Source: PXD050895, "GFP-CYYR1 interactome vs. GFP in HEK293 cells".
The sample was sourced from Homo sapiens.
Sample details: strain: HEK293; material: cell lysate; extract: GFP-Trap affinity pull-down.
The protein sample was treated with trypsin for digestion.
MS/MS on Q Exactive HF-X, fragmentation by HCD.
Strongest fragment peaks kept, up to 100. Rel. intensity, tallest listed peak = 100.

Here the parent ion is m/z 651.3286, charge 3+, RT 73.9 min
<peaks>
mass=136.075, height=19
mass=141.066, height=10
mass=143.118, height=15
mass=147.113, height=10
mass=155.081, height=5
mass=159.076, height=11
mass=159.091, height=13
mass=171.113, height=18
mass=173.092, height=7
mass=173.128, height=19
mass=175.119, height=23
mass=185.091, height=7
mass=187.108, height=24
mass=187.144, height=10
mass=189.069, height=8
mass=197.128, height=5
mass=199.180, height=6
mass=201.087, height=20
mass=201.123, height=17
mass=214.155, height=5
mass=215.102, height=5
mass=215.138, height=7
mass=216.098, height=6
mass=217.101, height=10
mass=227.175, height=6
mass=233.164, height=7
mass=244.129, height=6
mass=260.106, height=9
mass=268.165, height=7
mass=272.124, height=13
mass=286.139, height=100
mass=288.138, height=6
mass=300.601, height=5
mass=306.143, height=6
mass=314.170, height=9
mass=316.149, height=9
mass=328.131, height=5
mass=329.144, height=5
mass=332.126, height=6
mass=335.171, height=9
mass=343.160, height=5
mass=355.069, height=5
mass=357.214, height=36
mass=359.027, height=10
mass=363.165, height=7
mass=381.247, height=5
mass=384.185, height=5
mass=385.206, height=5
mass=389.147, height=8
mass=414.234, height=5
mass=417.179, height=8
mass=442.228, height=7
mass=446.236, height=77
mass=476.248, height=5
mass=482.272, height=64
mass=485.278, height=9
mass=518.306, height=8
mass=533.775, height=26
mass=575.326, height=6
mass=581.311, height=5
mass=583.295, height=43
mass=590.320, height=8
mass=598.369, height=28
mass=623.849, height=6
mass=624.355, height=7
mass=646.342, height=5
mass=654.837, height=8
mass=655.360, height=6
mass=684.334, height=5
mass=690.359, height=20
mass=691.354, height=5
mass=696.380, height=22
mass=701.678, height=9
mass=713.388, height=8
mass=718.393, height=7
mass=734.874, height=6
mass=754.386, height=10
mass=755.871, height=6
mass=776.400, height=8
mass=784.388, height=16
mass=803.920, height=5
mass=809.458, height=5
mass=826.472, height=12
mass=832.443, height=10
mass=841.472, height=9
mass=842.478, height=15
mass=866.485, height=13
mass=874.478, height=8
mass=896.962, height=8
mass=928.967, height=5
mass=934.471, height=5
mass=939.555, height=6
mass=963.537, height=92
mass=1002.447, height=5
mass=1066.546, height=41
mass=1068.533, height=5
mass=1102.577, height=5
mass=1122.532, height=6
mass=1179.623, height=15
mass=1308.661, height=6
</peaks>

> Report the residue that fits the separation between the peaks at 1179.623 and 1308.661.
The gap comes to 129.038. The residue that fits is glutamate (E), residue mass 129.043.

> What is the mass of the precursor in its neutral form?
1950.964 Da, the result of (m/z minus 1.00728) times 3.

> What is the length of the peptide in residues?
Length: 19 residues.

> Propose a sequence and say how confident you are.
LGDVGMAELCPGLLHPSSR (very strong)

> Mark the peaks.
286.139 → b3
963.537 → y9
446.236 → y4
482.272 → y9++
583.295 → y5
1066.546 → y10
357.214 → a4
533.775 → y10++
187.108 → DV-CO internal
175.119 → y1
696.380 → y6
201.087 → AE internal
690.359 → y13++
171.113 → b2
784.388 → y15++
143.118 → a2
1179.623 → y11
866.485 → y8
272.124 → GDV internal
217.101 → LC internal
314.170 → AEL internal
260.106 → GMA internal
654.837 → y12++
189.069 → GM internal
590.320 → y11++
417.179 → AELC internal
518.306 → PGLLH internal
389.147 → GMAE internal
173.092 → AE-CO internal
185.091 → PS internal
268.165 → PGL internal
442.228 → b5
332.126 → MAE internal
199.180 → LL-CO internal
755.871 → y14++
1308.661 → y12
227.175 → LL internal
288.138 → VGM internal
414.234 → a5
215.102 → DV internal
385.206 → b4
809.458 → y7
381.247 → PGLL internal
329.144 → GDVG internal
155.081 → PG internal
581.311 → y11-H2O++

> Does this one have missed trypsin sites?
It has none.

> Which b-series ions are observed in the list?
b2, b3, b4 and b5.